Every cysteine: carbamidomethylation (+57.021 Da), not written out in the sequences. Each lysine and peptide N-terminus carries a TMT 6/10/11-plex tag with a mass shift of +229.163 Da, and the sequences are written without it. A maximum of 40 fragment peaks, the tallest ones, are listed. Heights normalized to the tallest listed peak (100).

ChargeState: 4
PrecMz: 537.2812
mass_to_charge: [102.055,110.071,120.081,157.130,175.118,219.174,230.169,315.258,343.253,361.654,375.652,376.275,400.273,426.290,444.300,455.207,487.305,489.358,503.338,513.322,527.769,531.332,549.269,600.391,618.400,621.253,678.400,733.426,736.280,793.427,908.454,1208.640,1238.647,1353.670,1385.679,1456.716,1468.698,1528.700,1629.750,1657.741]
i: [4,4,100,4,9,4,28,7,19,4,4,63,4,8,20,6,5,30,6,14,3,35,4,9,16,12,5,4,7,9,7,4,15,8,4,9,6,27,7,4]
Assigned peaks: none
First choice: no peptide assigned

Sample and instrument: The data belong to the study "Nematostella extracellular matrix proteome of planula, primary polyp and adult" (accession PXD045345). Organism of origin: Nematostella vectensis. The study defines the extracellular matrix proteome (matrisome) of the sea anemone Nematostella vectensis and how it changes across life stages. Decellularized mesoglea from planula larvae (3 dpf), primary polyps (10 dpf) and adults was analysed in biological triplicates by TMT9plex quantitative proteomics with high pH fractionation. Sample conditions: material: decellularized mesoglea (extracellular matrix). The protease used was trypsin. The mass spectrometer used for acquisition was Q Exactive.